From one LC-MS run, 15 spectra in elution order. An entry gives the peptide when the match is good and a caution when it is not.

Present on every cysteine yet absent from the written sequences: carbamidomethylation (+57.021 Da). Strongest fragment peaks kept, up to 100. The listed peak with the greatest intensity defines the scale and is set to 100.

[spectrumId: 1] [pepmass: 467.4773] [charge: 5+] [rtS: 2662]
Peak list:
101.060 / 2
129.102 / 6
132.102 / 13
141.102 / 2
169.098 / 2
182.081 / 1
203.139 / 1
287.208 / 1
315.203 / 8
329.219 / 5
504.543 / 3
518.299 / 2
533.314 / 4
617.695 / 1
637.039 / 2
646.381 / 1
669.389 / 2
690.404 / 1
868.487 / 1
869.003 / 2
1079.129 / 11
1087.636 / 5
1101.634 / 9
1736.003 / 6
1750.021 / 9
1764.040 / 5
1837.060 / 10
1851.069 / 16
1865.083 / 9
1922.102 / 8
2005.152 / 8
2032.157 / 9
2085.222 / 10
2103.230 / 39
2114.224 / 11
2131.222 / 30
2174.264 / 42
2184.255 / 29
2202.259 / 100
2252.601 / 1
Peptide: KPGLSTSATVVIHFLKASPVPAL, 60%
Precursor neutral mass: 2332.350 Da
Fragment ions:
- 132.102: y1
- 141.102: int. PA-28
- 169.098: int. PA
- 203.139: y2
- 617.695: y18(3+)
- 1101.634: b22(2+)
- 1750.021: y17
- 1851.069: y18
- 2103.230: a21
- 2131.222: b21
- 2174.264: a22
- 2184.255: b22-18
- 2202.259: b22

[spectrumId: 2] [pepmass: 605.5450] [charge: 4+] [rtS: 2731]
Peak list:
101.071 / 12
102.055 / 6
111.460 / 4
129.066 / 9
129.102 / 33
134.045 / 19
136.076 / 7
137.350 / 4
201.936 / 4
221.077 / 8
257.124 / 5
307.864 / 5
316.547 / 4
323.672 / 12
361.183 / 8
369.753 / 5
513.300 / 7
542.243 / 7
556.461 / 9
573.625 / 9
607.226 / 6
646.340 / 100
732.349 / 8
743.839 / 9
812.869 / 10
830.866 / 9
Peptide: AGQSQGKEDKEAQESSLPKSLSD, 90%
Protein match: Gastric inhibitory polypeptide (Gip, P48756) | Precursor neutral mass: 2418.151 Da
Fragment ions:
- 101.071: a2
- 102.055: imm. E
- 129.066: b2
- 134.045: y1
- 221.077: y2
- 257.124: b3
- 323.672: y6(2+)
- 513.300: int. PKSLS
- 646.340: y6
- 743.839: b14(2+)
- 830.866: b16(2+)

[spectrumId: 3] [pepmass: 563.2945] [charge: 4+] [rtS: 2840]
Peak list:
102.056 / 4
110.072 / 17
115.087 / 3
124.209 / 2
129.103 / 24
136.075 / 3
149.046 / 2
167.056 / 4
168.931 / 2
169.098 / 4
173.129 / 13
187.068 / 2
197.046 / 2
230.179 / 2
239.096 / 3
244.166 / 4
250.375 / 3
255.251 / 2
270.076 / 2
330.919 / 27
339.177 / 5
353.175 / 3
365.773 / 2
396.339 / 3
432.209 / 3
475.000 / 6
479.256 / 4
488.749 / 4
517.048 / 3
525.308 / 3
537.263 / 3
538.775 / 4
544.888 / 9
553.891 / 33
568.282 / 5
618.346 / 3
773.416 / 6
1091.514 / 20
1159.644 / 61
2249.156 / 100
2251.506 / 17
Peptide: GREPGAHSALDTREEKRLLD, 90%
Protein match: Secretogranin-1 (Chgb, P16014) | Precursor neutral mass: 2249.149 Da
Fragment ions:
- 102.056: imm. E
- 110.072: imm. H
- 353.175: b7(2+)
- 432.209: b9(2+)
- 488.749: b10(2+)
- 537.263: b11-18(2+)
- 568.282: b6
- 773.416: y13(2+)
- 1091.514: b11
- 1159.644: y9

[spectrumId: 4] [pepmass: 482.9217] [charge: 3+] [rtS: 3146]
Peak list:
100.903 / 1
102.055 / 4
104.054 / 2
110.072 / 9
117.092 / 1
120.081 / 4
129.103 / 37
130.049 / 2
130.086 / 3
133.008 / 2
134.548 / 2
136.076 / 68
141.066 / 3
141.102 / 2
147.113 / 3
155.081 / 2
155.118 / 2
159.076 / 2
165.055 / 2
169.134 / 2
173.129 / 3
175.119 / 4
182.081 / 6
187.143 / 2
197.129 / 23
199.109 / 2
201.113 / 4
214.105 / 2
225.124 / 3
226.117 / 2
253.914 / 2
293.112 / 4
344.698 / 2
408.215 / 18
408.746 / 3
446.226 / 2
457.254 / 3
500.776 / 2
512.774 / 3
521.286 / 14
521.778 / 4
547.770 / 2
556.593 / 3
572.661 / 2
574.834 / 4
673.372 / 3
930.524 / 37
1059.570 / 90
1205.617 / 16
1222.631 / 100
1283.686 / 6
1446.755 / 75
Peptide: [Gln->pyro-Glu]-QLYENKPRRPY, 95%
Protein match: Neurotensin/neuromedin N (Nts, Q9D3P9) | Precursor neutral mass: 1445.743 Da
Fragment ions:
- 102.055: imm. E
- 136.076: imm. Y
- 182.081: y1
- 197.129: a2
- 225.124: b2
- 293.112: int. YE
- 344.698: y5(2+)
- 408.215: y9(3+)
- 408.746: y6(2+)
- 457.254: y7-17(2+)
- 521.286: y8-18(2+)
- 521.778: y8-17(2+)
- 930.524: y7
- 1059.570: y8
- 1205.617: y9-17
- 1222.631: y9
- 1446.755: precursor

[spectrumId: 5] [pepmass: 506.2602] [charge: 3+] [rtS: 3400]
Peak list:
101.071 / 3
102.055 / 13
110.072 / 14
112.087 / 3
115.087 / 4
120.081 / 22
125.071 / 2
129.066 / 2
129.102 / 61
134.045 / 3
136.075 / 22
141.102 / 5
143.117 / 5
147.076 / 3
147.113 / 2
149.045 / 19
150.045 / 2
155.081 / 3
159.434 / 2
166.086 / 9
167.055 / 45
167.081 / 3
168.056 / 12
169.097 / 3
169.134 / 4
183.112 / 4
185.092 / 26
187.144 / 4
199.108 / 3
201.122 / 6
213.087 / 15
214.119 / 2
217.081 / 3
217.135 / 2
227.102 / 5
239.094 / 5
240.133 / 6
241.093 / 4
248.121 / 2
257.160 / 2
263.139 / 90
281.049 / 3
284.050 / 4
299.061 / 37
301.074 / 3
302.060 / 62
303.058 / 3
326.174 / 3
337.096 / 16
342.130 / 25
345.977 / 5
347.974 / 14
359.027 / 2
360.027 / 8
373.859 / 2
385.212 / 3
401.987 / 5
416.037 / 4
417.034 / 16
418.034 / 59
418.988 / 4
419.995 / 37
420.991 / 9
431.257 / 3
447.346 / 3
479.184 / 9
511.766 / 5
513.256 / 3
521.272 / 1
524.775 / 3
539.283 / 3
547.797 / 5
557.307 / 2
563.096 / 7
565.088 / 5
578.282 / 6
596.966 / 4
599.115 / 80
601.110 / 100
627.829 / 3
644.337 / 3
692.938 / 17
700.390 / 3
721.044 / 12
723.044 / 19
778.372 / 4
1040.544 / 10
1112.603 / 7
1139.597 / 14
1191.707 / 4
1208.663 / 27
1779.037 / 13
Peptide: DPEVQKDTKNVPF, 80%
Precursor neutral mass: 1515.759 Da
Fragment ions:
- 101.071: imm. Q
- 102.055: imm. E
- 120.081: imm. F
- 166.086: y1
- 185.092: a2
- 213.087: b2
- 263.139: y2
- 342.130: b3
- 578.282: b10(2+)
- 644.337: y11-17(2+)

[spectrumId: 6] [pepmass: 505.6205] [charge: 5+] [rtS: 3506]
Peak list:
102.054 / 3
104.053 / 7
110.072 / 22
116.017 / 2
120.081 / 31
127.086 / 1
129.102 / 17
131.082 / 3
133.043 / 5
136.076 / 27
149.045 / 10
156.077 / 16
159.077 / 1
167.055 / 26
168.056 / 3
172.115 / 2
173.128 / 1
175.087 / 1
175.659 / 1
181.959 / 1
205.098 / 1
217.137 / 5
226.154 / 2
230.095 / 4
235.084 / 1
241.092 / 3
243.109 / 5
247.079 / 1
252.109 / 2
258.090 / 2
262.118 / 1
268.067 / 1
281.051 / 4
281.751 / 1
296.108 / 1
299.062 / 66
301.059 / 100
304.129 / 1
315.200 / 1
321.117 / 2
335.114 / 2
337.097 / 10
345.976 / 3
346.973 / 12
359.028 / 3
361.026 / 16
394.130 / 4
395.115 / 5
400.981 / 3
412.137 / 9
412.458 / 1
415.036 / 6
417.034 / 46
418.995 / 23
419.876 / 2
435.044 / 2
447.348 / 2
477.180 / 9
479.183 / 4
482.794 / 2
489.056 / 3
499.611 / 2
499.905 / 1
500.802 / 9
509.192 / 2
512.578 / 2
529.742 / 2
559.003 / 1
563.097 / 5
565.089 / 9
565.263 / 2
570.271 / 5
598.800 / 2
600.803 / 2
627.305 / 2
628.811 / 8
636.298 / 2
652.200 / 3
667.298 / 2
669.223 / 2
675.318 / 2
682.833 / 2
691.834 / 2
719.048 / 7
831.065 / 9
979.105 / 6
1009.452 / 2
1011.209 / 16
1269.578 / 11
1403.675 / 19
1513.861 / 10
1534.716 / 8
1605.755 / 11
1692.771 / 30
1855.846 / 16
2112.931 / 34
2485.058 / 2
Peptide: CNHPCYSAMFGPKGFGRGGAESH, 90%
Protein match: Cysteine-rich protein 1 (Crip1, P63254) | Precursor neutral mass: 2523.066 Da
Fragment ions:
- 102.054: imm. E
- 104.053: imm. M
- 110.072: imm. H
- 120.081: imm. F
- 133.043: a1
- 136.076: imm. Y
- 156.077: y1
- 243.109: y2
- 262.118: int. GFG
- 335.114: b5(2+)
- 394.130: b3-18
- 395.115: b3-17
- 412.137: b3
- 509.192: b4
- 628.811: y13(2+)
- 652.200: b5-17
- 669.223: b5
- 1403.675: y14
- 1534.716: y15
- 1605.755: y16
- 1692.771: y17
- 1855.846: y18
- 2112.931: y20

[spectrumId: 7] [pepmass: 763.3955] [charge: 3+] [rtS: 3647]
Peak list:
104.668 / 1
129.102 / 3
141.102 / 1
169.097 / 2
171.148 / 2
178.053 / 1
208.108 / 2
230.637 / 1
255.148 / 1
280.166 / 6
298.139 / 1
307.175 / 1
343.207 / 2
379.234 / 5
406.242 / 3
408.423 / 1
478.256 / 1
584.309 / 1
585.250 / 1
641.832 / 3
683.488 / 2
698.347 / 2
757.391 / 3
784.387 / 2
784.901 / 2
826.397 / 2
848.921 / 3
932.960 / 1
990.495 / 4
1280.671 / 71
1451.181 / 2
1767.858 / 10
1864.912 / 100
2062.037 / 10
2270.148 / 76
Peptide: QPVVPAEATDPVEQRAQEAPR, 90%
Protein match: Cholecystokinin (Cck, P09240) | Precursor neutral mass: 2287.165 Da
Fragment ions:
- 141.102: int. PA-28
- 169.097: int. PA
- 208.108: b2-18
- 255.148: y2-17
- 298.139: int. PAE
- 307.175: b3-18
- 343.207: y3
- 406.242: b4-18
- 478.256: y8(2+)
- 585.250: int. PAEATD
- 698.347: y12(2+)
- 757.391: precursor-18(3+)
- 784.387: y14(2+)
- 848.921: y15(2+)
- 932.960: y17(2+)
- 990.495: b10-18
- 1280.671: y11
- 1767.858: y16
- 1864.912: y17

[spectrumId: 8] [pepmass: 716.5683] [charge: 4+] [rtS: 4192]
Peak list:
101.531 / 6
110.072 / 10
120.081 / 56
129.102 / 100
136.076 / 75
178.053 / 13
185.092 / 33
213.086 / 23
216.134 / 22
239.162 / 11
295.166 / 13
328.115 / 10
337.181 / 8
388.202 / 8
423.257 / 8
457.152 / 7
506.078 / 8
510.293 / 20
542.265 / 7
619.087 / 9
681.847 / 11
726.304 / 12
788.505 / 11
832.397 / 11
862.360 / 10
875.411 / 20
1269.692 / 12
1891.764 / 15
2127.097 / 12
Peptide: DPDEMNEDKRHSQGTFTSDYSKYL, 90%
Protein match: Pro-glucagon (Gcg, P55095) | Precursor neutral mass: 2862.244 Da
Fragment ions:
- 110.072: imm. H
- 120.081: imm. F
- 136.076: imm. Y
- 185.092: a2
- 213.086: b2
- 216.134: int. SK
- 295.166: y2
- 328.115: b3
- 337.181: y5(2+)
- 423.257: y3
- 457.152: b4
- 510.293: y4
- 862.360: b15-17(2+)
- 875.411: y7

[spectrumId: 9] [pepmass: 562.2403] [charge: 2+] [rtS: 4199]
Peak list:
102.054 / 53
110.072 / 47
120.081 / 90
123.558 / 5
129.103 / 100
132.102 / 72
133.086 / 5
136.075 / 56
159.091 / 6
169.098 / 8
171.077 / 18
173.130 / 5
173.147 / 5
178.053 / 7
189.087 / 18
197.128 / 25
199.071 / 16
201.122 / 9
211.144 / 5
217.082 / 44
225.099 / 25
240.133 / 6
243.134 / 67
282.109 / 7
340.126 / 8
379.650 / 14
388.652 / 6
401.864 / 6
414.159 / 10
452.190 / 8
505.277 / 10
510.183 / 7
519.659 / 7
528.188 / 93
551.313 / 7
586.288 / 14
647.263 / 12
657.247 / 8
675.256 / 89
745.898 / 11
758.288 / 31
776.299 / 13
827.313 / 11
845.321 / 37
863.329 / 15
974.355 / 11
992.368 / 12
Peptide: HSDGMFTSEL, 98%
Protein match: Secretin (Sct, Q08535) | Precursor neutral mass: 1122.466 Da
Fragment ions:
- 102.054: imm. E
- 110.072: imm. H
- 120.081: imm. F
- 132.102: y1
- 171.077: int. TS-18
- 189.087: int. TS
- 199.071: int. SE-18
- 217.082: int. SE
- 225.099: b2
- 243.134: y2-18
- 340.126: b3
- 379.650: b7-18(2+)
- 388.652: b7(2+)
- 510.183: b5-18
- 528.188: b5
- 647.263: a6
- 657.247: b6-18
- 675.256: b6
- 758.288: b7-18
- 776.299: b7
- 845.321: b8-18
- 863.329: b8
- 974.355: b9-18
- 992.368: b9

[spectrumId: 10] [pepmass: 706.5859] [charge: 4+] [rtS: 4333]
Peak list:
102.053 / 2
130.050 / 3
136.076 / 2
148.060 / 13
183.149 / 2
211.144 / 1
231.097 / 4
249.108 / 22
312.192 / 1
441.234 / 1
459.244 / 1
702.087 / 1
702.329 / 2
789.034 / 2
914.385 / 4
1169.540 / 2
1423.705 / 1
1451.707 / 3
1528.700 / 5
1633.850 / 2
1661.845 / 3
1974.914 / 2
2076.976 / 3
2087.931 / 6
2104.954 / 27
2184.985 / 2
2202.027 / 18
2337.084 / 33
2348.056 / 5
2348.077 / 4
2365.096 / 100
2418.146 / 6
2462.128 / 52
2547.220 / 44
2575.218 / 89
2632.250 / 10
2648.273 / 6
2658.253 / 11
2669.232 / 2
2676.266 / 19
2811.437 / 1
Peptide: GPEESREEVRFPDRQYEPYPITE, 90%
Protein match: Secretogranin-1 (Chgb, P16014) | Precursor neutral mass: 2822.314 Da
Fragment ions:
- 102.053: imm. E
- 130.050: y1-18
- 136.076: imm. Y
- 148.060: y1
- 183.149: int. PI-28
- 211.144: int. PI
- 231.097: y2-18
- 249.108: y2
- 312.192: int. PIT
- 441.234: y4-18
- 459.244: y4
- 702.087: precursor-18(4+)
- 702.329: b17(3+)
- 789.034: b19(3+)
- 914.385: b8
- 1169.540: b10
- 1528.700: b13
- 2076.976: a17
- 2087.931: b17-17
- 2104.954: b17
- 2184.985: b18-17
- 2202.027: b18
- 2337.084: a19
- 2348.056: b19-17
- 2365.096: b19
- 2462.128: b20
- 2547.220: a21
- 2575.218: b21
- 2648.273: a22
- 2658.253: b22-18
- 2669.232: y21
- 2676.266: b22

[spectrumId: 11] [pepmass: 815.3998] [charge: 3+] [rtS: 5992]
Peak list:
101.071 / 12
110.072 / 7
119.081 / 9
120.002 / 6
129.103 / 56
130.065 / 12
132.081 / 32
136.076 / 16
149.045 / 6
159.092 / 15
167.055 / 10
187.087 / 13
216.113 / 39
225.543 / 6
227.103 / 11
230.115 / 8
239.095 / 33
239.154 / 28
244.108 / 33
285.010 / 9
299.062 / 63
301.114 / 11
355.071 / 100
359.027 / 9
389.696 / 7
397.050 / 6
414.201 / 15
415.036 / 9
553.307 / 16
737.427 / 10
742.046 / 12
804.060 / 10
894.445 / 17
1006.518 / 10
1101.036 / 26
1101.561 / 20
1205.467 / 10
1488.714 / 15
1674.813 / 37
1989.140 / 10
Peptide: GWGDQLIWTQTYEEALYRSK, 90%
Protein match: Anterior gradient protein 2 homolog (Agr2, O88312) | Precursor neutral mass: 2443.178 Da
Fragment ions:
- 101.071: imm. Q
- 129.103: y1-18
- 136.076: imm. Y
- 159.092: imm. W
- 216.113: a2
- 244.108: b2
- 301.114: int. GDQ
- 553.307: y4
- 737.427: y6
- 894.445: y14(2+)
- 1006.518: y16-17(2+)
- 1101.036: y18(2+)
- 1488.714: y12
- 1674.813: y13

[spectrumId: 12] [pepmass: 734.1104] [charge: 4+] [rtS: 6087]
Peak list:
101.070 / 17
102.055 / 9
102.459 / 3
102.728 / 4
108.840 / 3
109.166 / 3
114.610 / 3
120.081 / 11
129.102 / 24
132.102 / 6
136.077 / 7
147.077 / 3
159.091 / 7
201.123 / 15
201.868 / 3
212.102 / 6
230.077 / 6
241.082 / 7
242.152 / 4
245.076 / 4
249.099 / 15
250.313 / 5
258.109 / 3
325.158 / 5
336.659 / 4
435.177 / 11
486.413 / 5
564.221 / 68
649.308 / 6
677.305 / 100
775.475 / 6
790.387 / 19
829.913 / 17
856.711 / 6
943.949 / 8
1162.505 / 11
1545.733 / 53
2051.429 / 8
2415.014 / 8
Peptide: [Gln->pyro-Glu]-QHWEIIQEDILDNVNDKNEKEEVI, 90%
Protein match: Neurotensin/neuromedin N (Nts, Q9D3P9) | Precursor neutral mass: 2932.412 Da
Fragment ions:
- 101.070: imm. Q
- 102.055: imm. E
- 132.102: y1
- 159.091: imm. W
- 230.077: int. DN
- 245.076: int. ED
- 249.099: b2
- 258.109: int. QE
- 435.177: b3
- 564.221: b4
- 649.308: a5
- 677.305: b5
- 790.387: b6
- 829.913: y14(2+)
- 1162.505: b9
- 1545.733: y13

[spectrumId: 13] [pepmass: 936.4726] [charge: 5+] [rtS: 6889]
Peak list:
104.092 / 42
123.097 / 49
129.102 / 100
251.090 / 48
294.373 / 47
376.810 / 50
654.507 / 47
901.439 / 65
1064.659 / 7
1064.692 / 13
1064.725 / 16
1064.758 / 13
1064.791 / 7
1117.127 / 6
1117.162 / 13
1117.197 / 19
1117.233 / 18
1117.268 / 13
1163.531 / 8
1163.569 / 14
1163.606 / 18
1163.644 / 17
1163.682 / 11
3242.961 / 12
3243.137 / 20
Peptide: no peptide assigned
Precursor neutral mass: 4677.327 Da

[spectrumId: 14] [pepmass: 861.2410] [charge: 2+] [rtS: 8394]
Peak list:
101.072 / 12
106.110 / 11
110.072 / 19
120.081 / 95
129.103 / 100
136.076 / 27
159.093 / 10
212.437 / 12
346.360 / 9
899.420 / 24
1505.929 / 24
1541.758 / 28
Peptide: not identified
Precursor neutral mass: 1720.467 Da

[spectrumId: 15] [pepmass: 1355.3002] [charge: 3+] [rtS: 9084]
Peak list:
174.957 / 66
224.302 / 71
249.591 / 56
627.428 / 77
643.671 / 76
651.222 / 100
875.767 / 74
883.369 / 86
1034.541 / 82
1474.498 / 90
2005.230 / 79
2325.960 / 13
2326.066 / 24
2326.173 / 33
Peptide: none found
Precursor neutral mass: 4062.879 Da

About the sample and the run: Species sampled: Mus musculus. Peptidomics of mouse enteroendocrine cells (FACS-purified NeuroD1/YFP-positive cells), gastrointestinal tissue and primary intestinal culture supernatants to identify novel gut-derived peptides. Designs include regional comparison along the gut, basal versus forskolin/IBMX/glucose-stimulated secretion, and lean versus high fat diet-fed mice. Selected candidate peptides were then tested in vivo for effects on glucose tolerance. A protease was not used on the sample before the peptides were measured. The measurements were made on Q Exactive.